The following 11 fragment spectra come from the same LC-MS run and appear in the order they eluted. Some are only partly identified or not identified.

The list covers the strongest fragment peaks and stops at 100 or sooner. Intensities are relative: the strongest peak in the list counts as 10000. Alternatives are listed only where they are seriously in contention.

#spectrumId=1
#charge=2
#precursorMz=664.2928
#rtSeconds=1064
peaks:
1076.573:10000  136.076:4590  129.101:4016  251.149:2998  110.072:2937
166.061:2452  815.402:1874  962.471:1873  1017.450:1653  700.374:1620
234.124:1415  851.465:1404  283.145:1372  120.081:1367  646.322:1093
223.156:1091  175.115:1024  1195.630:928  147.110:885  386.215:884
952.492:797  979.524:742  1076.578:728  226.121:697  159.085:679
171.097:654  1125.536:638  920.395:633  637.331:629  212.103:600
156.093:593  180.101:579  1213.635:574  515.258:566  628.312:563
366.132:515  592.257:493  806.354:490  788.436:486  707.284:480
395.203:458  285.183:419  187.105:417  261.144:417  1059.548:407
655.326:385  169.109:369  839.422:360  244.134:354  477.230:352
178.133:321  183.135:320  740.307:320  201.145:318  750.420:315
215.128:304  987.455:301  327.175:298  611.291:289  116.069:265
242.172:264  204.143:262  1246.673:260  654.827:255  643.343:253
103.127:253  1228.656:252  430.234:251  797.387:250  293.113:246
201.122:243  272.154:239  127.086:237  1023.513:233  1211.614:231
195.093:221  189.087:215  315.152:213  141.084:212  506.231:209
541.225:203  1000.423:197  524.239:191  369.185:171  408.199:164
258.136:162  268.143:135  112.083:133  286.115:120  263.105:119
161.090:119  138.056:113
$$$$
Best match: YFPNVDN(+0.98)TDNK
Assignment confidence: high
Other candidates: YFPNVDNTDN(+0.98)K (very low)
The doubt is over which residue is modified.
PTMs: deamidation on N7; Bond coverage: 7 of 10; Residues the ladder does not order: Y1-F2, T8-N10
Ion assignments (first sequence):
- 147.110: y1
- 477.230: y4
- 592.257: y5
- 707.284: y6
- 806.354: y7
- 920.395: y8
- 1017.450: y9
- 129.101: y1-H2O
- 1000.423: y9-NH3
- 283.145: a2
- 120.081: imm(F)
- 136.076: imm(Y)

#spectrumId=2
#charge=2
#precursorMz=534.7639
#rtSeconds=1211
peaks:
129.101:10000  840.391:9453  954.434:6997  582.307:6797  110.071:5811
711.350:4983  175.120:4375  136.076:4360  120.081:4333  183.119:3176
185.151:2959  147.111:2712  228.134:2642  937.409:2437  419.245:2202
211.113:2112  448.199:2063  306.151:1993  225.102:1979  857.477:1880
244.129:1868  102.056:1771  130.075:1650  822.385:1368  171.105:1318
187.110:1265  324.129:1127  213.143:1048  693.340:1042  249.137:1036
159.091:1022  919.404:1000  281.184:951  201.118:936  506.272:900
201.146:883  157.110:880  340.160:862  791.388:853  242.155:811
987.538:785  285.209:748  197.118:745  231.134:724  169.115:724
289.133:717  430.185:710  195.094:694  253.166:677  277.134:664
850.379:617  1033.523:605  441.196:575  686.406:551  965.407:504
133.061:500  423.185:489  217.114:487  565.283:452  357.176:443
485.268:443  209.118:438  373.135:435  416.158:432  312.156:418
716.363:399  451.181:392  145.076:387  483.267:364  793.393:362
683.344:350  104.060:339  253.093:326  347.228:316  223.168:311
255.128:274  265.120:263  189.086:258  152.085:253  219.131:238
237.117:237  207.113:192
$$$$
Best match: LNEEYLMR at M+1
Assignment confidence: very high
PTMs: none; Bond coverage: 6 of 7; Residues the ladder does not order: L6-M7
Ion assignments:
- 175.120: y1
- 419.245: y3
- 582.307: y4
- 711.350: y5
- 840.391: y6
- 954.434: y7
- 228.134: b2
- 357.176: b3
- 157.110: y1-H2O
- 289.133: y2-NH3
- 565.283: y4-NH3
- 693.340: y5-H2O
- 822.385: y6-H2O
- 937.409: y7-NH3
- 373.135: int NEE
- 102.056: imm(E)
- 136.076: imm(Y)

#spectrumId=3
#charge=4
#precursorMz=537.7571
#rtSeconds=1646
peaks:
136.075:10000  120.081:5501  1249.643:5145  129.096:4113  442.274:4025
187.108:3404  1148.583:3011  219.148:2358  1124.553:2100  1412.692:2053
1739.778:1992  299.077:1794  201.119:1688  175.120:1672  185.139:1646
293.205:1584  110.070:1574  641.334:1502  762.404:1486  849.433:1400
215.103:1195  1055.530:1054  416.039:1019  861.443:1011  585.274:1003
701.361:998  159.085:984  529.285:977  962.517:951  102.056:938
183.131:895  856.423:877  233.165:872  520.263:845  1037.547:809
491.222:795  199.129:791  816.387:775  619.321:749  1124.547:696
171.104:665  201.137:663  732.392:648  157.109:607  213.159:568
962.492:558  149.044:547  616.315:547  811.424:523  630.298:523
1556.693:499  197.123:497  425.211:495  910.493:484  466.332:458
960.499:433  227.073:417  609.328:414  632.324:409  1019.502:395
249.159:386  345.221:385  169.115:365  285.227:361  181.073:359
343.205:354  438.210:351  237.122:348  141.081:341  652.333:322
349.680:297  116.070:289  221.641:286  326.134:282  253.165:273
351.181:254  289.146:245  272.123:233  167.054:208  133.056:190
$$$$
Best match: EDVDLYYTGELSHHEALR at M+1
Assignment confidence: high
PTMs: none; Bond coverage: 7 of 17; Residues the ladder does not order: E1-Y6, G9-E10, H13-L17
Ion assignments:
- 175.120: y1
- 762.404: y6
- 849.433: y7
- 962.517: y8
- 1148.583: y10
- 1249.643: y11
- 1412.692: y12
- 157.109: y1-H2O
- 616.315: y11-H2O²⁺
- 326.134: b3-H2O
- 102.056: a1
- 110.070: imm(H)
- 136.075: imm(Y)

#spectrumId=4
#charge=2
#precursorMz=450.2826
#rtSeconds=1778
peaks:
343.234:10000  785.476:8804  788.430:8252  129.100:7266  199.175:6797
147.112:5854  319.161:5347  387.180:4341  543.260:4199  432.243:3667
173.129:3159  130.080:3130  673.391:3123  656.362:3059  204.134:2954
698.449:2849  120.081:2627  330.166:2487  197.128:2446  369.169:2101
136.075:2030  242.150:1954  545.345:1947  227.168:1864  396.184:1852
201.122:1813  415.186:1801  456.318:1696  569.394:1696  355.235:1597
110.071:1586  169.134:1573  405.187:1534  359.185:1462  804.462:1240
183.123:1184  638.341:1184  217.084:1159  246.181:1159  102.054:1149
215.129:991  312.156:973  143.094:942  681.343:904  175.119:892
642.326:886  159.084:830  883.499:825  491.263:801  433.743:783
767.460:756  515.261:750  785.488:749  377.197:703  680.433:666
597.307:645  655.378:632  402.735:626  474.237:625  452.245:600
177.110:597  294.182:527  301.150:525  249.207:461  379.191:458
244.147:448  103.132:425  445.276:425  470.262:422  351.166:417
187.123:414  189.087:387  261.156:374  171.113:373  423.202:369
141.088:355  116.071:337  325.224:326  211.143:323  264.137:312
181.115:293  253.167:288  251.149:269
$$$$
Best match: LSELLPVK at M+1
Assignment confidence: high
PTMs: none; Bond coverage: 7 of 7; Residues the ladder does not order: none
Ion assignments:
- 147.112: y1
- 246.181: y2
- 343.234: y3
- 456.318: y4
- 698.449: y6
- 785.476: y7
- 201.122: b2
- 330.166: b3
- 325.224: y3-H2O
- 680.433: y6-H2O
- 767.460: y7-H2O
- 312.156: b3-H2O
- 173.129: a2
- 102.054: imm(E)

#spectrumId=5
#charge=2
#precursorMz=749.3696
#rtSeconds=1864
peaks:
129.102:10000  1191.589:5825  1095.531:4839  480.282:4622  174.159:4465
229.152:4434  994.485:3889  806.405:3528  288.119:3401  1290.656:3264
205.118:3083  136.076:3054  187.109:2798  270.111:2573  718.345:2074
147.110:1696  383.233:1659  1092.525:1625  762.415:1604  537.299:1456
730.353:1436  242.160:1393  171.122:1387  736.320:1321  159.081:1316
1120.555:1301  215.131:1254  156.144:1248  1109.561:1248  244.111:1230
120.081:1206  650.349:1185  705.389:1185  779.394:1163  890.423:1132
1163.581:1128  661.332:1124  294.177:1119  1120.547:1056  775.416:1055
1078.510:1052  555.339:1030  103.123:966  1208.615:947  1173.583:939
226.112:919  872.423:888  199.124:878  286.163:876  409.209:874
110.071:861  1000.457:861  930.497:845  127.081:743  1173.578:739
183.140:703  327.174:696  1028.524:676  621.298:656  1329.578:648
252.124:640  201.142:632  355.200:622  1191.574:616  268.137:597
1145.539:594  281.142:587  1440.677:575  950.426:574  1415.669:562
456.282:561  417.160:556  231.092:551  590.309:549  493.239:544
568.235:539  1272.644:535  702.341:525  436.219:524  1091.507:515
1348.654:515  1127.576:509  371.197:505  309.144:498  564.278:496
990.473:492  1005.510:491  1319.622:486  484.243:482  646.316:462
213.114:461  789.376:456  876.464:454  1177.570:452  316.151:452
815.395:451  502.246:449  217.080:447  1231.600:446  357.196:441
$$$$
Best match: ADTLTSQELQDFK at M+2
Assignment confidence: very high
PTMs: none; Bond coverage: 8 of 12; Residues the ladder does not order: A1-T3, S6-Q7, L9-Q10
Ion assignments:
- 147.110: y1
- 294.177: y2
- 409.209: y3
- 650.349: y5
- 779.394: y6
- 994.485: y8
- 1095.531: y9
- 1208.615: y10
- 288.119: b3
- 502.246: b5
- 129.102: y1-H2O
- 890.423: y7-NH3
- 1078.510: y9-NH3
- 1191.589: y10-NH3
- 270.111: b3-H2O
- 484.243: b5-H2O
- 120.081: imm(F)

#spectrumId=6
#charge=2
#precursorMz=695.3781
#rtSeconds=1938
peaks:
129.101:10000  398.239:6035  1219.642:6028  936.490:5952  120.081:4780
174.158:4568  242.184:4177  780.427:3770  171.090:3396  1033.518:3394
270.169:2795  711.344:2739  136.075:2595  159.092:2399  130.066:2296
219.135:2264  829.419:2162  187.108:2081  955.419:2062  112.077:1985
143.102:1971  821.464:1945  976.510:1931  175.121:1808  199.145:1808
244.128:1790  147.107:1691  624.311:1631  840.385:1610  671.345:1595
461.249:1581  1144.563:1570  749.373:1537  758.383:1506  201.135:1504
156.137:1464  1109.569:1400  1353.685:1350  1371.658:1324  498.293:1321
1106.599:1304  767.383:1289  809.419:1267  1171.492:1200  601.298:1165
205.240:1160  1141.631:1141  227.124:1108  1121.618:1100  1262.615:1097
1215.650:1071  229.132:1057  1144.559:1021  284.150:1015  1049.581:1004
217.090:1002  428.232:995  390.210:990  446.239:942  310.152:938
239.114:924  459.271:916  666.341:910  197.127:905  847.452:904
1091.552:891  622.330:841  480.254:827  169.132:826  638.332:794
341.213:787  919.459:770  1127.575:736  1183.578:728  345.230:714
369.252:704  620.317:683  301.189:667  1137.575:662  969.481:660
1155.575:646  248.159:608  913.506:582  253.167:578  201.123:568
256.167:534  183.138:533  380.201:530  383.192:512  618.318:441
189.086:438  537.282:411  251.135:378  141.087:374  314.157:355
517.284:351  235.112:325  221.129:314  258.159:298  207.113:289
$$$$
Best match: LLQGFASPDNGIR at M+2
Assignment confidence: moderate
Ion assignments:
- 175.121: y1
- 345.230: y3
- 459.271: y4
- 671.345: y6
- 758.383: y7
- 829.419: y8
- 976.510: y9
- 1033.518: y10
- 1144.559: y11-NH3
- 120.081: imm(F)

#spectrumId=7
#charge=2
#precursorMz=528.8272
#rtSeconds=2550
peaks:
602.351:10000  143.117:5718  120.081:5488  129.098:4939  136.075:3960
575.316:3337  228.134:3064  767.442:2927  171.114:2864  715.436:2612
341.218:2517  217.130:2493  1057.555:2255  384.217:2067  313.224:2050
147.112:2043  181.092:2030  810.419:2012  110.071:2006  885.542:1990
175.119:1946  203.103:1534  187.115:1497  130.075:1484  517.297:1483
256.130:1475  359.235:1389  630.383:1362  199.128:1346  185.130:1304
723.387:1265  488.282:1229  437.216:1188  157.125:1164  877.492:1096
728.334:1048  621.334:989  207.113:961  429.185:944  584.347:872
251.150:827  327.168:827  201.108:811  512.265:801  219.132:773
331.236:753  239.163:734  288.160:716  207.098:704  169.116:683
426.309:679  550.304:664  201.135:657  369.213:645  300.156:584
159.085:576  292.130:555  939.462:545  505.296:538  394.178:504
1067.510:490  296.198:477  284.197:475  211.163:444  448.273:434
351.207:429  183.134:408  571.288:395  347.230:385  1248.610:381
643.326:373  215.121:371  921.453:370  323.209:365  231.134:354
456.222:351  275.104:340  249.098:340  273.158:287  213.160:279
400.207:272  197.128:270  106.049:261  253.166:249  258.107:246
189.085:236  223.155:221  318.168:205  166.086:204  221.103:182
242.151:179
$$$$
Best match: GLGLIPGTLSK at M+1
Assignment confidence: very high
PTMs: none; Bond coverage: 8 of 10; Residues the ladder does not order: G1-L2, L9-S10
Ion assignments:
- 147.112: y1
- 347.230: y3
- 448.273: y4
- 505.296: y5
- 602.351: y6
- 715.436: y7
- 885.542: y9
- 171.114: b2
- 228.134: b3
- 341.218: b4
- 584.347: y6-H2O
- 323.209: b4-H2O
- 143.117: a2
- 313.224: a4
- 256.130: int PGT
- 284.197: int LGL
- 369.213: int IPGT

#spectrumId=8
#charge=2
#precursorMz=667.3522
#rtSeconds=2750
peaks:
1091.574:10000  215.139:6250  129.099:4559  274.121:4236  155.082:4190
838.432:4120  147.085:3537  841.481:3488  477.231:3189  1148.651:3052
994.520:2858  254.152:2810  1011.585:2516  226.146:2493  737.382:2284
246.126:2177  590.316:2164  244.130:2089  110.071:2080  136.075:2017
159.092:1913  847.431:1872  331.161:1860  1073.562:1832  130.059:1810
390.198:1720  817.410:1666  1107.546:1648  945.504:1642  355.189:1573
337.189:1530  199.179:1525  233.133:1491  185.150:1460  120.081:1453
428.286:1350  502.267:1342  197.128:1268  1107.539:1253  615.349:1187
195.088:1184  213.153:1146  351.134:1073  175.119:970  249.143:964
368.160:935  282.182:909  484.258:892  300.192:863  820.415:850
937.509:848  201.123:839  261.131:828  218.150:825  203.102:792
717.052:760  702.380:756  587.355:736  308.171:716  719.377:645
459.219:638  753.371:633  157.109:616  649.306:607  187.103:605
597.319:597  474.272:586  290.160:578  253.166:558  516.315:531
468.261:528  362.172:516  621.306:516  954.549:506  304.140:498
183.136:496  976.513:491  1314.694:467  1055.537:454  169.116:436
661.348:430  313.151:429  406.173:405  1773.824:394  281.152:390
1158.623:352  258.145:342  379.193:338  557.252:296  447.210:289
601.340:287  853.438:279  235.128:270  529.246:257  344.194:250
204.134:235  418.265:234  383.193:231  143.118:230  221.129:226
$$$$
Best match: ELPGVTFLSNKQ(+0.98)
Assignment confidence: high
Other candidates: ELPGVTFLSN(+0.98)KQ (very low)
The doubt is over which residue is modified.
PTMs: deamidation on Q12; Bond coverage: 8 of 11; Residues the ladder does not order: E1-L2, N10-Q12
Ion assignments (first sequence):
- 390.198: y3
- 477.231: y4
- 590.316: y5
- 737.382: y6
- 838.432: y7
- 937.509: y8
- 994.520: y9
- 1091.574: y10
- 597.319: b6
- 258.145: y2-H2O
- 459.219: y4-H2O
- 719.377: y6-H2O
- 820.415: y7-H2O
- 976.513: y9-H2O
- 1073.562: y10-H2O
- 379.193: b4-H2O
- 215.139: a2
- 254.152: int PGV
- 502.267: int PGVTF
- 615.349: int PGVTFL
- 120.081: imm(F)

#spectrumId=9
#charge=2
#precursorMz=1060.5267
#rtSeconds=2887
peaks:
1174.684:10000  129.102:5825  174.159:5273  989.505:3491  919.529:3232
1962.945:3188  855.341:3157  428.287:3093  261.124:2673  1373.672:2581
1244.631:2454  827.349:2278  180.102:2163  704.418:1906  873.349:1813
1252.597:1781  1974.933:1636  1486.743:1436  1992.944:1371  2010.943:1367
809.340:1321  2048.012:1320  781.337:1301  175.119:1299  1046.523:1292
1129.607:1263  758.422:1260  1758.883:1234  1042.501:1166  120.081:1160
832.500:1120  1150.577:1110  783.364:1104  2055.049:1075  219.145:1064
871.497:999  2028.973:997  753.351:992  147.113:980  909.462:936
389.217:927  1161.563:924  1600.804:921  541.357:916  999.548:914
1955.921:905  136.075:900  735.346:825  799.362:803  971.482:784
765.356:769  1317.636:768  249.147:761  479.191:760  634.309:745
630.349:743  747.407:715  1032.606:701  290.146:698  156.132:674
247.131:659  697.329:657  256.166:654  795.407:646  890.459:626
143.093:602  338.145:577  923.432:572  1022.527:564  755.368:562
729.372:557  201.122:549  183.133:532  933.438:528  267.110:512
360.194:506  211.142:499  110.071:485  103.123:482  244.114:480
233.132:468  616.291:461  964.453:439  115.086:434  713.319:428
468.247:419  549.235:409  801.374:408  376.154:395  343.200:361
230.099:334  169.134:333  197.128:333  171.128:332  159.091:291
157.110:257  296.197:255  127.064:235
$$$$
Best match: IM(+15.99)VGTNLEDEQ(+0.98)LQQIVDR at M+2
Assignment confidence: moderate
Other candidates: IM(+15.99)VGTN(+0.98)LEDEQLQQIVDR at M+2 (very low)
Ion assignments (first sequence):
- 175.119: y1
- 290.146: y2
- 389.217: y3
- 630.349: y5
- 758.422: y6
- 871.497: y7
- 1129.607: y9
- 1244.631: y10
- 1373.672: y11
- 1486.743: y12
- 1600.804: y13
- 1758.883: y15
- 261.124: b2
- 360.194: b3
- 157.110: y1-H2O
- 735.346: y12-NH3²⁺
- 197.128: b2-CH4SO
- 296.197: b3-CH4SO
- 233.132: a2

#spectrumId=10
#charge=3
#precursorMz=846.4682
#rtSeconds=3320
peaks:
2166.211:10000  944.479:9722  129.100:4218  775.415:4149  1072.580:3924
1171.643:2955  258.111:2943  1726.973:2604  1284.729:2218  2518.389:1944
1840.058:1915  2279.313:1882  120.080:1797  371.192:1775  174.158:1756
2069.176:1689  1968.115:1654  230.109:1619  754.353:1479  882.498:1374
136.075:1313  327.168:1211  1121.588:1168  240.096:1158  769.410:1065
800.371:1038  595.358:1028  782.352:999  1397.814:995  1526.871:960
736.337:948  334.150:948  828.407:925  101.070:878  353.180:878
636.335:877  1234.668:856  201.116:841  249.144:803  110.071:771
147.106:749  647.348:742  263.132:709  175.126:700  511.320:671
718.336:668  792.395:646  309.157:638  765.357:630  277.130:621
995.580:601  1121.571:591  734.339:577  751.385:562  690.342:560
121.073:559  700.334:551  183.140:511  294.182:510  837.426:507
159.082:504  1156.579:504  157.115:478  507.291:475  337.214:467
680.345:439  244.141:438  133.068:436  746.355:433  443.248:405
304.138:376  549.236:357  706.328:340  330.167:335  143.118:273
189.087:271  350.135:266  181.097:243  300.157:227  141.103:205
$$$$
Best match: QELPTQLSLEIIVKPAEGVQSTR at M+1
Assignment confidence: very high
PTMs: none; Bond coverage: 13 of 22; Residues the ladder does not order: Q1-E2, S8-L9, P15-E17, G18-R23
Ion assignments:
- 647.348: y6
- 944.479: y9
- 1072.580: y10
- 1171.643: y11
- 1284.729: y12
- 1397.814: y13
- 1526.871: y14
- 1726.973: y16
- 1840.058: y17
- 1968.115: y18
- 2069.176: y19
- 2166.211: y20
- 2279.313: y21
- 258.111: b2
- 371.192: b3
- 240.096: b2-H2O
- 353.180: b3-H2O
- 1121.588: b10-H2O
- 1234.668: b11-H2O
- 101.070: a1
- 230.109: a2
- 189.087: int ST
- 309.157: int PTQ-H2O
- 327.168: int PTQ
- 330.167: int SLE
- 443.248: int LSLE

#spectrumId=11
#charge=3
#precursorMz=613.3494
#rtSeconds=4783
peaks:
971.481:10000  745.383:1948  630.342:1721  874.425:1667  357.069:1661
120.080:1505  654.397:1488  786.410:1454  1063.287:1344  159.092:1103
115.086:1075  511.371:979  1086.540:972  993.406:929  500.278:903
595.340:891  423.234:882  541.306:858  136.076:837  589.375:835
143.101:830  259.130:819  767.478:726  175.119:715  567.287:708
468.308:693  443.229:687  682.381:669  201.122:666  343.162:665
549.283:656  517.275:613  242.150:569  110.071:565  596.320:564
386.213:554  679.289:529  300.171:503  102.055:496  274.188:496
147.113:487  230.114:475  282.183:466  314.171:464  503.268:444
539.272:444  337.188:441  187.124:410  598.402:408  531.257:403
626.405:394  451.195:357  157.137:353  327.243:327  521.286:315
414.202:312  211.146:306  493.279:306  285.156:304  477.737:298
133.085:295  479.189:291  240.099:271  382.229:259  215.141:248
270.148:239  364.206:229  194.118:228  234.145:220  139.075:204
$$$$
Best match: LGALIWLVPEDINEVR at M+1
Assignment confidence: very high
PTMs: none; Bond coverage: 9 of 15; Residues the ladder does not order: L1-A3, L4-W6, D11-I12, N13-E14
Ion assignments:
- 175.119: y1
- 274.188: y2
- 517.275: y4
- 745.383: y6
- 874.425: y7
- 971.481: y8
- 242.150: b3
- 654.397: b6
- 767.478: b7
- 626.405: a6
- 343.162: int DIN
- 102.055: imm(E)
- 159.092: imm(W)

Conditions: The sample was digested using trypsin.